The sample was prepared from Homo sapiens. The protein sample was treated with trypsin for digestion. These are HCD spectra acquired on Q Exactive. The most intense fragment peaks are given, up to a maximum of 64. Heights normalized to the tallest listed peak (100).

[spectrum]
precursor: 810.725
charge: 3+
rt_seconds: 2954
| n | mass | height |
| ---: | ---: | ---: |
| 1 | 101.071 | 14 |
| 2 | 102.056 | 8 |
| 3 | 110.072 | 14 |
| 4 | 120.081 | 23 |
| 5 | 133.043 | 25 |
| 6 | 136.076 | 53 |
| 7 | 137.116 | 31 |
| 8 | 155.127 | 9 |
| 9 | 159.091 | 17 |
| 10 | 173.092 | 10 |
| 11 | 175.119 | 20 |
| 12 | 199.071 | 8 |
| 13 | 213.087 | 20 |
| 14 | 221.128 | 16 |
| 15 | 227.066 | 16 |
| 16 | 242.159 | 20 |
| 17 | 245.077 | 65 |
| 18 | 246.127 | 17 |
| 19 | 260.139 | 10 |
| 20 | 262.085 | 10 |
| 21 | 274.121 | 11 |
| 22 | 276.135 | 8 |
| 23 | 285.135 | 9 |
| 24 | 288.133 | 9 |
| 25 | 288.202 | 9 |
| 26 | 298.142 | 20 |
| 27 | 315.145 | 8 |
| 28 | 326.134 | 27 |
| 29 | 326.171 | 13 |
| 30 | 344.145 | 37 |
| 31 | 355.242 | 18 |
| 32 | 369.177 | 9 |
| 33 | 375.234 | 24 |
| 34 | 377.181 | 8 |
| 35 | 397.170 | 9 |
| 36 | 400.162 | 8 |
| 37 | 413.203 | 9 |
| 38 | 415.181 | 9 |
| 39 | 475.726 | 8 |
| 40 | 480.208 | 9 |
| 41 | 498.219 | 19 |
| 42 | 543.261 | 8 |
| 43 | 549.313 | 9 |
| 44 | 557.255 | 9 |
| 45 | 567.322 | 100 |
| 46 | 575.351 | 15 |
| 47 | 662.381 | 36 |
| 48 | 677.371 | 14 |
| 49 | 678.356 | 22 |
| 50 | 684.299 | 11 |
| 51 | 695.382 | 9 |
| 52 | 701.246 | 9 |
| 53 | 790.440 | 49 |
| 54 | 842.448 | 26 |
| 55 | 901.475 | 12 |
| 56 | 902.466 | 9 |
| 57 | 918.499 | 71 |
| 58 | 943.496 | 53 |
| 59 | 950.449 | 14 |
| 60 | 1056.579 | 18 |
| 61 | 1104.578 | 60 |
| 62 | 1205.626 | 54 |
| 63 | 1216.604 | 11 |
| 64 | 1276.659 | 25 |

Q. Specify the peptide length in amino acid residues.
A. The peptide has 20 residues.

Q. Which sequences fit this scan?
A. IK[+8.0142]HFDGEDYTC[+57.0215]ITFQPDLSK[+8.0142] (confident, 99%)

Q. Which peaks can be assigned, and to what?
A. 155.13 is y1 | 242.16 is y2 | 355.24 is y3 | 567.32 is y5 | 695.38 is y6 | 842.45 is y7 | 943.50 is y8 | 1056.58 is y9 | 1216.60 is y10 | 950.45 is b8 | 475.73 is b8²⁺ | 557.26 is b9²⁺ | 137.12 is y1-H2O | 549.31 is y5-H2O | 677.37 is y6-H2O | 678.36 is y6-NH3 | 326.17 is int(PDL) | 377.18 is int(TFQ) | 400.16 is int(HFD) | 413.20 is int(PDLS) | 101.07 is immonium Q | 102.06 is immonium E | 110.07 is immonium H | 120.08 is immonium F | 133.04 is immonium C(cam) | 136.08 is immonium Y

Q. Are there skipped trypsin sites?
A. It has none.

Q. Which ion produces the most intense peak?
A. m/z 567.322 is identified as y5, representing the last 5 residues (PDLSK), charge 1+.

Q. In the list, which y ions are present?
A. y1, y2, y3, y5, y6, y7, y8, y9 and y10.